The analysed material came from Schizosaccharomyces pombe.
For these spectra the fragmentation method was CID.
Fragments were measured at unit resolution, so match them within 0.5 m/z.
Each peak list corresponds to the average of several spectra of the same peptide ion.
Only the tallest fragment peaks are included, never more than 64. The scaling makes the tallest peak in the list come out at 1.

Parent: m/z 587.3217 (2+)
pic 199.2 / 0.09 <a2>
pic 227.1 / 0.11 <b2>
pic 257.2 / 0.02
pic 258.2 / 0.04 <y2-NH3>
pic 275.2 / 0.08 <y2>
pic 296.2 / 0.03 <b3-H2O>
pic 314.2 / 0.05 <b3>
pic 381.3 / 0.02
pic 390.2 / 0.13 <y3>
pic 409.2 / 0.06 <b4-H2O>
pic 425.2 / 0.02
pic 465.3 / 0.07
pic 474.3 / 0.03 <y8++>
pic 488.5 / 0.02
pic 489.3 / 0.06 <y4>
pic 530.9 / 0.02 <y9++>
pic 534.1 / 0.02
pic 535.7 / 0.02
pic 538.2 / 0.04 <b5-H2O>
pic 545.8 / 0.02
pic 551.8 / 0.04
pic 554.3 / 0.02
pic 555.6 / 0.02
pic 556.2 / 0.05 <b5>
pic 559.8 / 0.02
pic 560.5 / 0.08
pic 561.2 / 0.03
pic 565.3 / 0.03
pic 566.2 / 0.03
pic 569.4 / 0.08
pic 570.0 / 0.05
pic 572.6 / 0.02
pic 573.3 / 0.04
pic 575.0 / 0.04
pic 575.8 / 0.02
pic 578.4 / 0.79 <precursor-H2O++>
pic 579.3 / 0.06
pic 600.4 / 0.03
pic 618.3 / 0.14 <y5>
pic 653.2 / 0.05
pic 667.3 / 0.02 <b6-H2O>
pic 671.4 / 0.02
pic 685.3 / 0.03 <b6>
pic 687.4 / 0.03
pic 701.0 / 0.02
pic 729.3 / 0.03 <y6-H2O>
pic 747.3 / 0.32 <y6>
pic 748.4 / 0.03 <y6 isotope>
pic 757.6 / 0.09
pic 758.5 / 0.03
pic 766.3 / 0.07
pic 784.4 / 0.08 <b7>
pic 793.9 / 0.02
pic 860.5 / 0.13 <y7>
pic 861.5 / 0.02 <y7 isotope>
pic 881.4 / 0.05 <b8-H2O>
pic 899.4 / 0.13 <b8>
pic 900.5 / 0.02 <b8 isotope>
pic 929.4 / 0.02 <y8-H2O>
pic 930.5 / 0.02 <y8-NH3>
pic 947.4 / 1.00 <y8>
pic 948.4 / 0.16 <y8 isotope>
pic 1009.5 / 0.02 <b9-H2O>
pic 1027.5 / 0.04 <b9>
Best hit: LLSIEEVDQK (firm, 99%)
Chemical formula: C51H88N12O19
Theoretical neutral mass: 1172.6289 Da
Share of listed intensity explained: 77%
Backbone bonds with an ion: 9 of 9
Source protein: DNA-directed RNA polymerase I subunit rpa49 (rpa49, O14086)
Species: Schizosaccharomyces pombe
Order taken from the database: none